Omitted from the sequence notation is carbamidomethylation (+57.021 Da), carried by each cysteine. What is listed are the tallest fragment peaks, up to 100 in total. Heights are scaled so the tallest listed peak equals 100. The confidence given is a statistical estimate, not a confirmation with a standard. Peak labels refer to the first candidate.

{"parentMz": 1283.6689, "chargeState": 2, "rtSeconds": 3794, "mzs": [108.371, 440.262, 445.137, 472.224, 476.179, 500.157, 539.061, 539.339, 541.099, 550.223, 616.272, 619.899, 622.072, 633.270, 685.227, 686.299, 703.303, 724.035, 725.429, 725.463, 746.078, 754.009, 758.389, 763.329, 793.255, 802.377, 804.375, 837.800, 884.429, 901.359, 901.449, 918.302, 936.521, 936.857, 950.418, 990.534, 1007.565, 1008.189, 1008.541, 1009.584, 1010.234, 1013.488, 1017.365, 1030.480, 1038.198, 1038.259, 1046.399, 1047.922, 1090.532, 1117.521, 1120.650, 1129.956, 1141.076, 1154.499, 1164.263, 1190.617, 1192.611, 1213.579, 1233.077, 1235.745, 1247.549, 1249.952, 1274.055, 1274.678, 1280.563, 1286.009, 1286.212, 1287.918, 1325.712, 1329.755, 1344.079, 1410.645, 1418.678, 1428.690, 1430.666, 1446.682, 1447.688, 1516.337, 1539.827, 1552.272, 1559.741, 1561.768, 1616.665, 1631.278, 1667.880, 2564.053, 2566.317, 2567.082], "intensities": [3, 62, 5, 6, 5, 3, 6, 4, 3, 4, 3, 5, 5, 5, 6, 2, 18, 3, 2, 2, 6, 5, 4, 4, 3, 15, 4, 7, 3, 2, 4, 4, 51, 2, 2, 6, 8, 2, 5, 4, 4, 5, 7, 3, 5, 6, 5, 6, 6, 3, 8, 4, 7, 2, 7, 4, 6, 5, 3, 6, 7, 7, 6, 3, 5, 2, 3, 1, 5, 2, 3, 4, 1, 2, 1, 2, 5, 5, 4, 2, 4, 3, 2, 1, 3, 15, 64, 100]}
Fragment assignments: 440.262 (y4); 539.339 (y5); 725.429 (y7); 936.521 (y9); 1007.565 (y10); 1120.650 (y11); 1141.076 (y22^2); 1190.617 (y23^2); 703.303 (b7); 802.377 (b8); 901.449 (b9); 1030.480 (b10); 1117.521 (b11); 1446.682 (b14); 1559.741 (b15); 990.534 (y10-17); 1428.690 (b14-18); 1418.678 (a14); 1274.678 (prec-18^2); 2566.317 (prec)
Candidates, best first:
* SVVCEGAVVESESILAPNSVVPPAR - 99%
Calculated monoisotopic mass: 2565.3109 Da
Precursor mass error: +4.8 ppm
Cleavages seen: 13 of 24
Neutral mass: 2565.323 Da

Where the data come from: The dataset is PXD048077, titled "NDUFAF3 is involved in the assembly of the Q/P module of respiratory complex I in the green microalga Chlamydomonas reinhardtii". Origin (species): Chlamydomonas reinhardtii. The study asks how mitochondrial complex I, including the ferredoxin bridge and carbonic anhydrase domain, is assembled in Chlamydomonas reinhardtii, focusing on the assembly factor NDUFAF3. Mitochondria from a strain with C-terminally 3xFLAG-tagged NDUFAF3 were used for anti-FLAG immunoprecipitations, compared with wild-type mitochondria. Protein G immunoprecipitations with or without TYKY antibodies were also run, and interacting proteins were identified by mass spectrometry. Sample details: material: purified mitochondria; extract: immunoprecipitation eluate. The digestion used trypsin. The spectra were recorded on Q Exactive.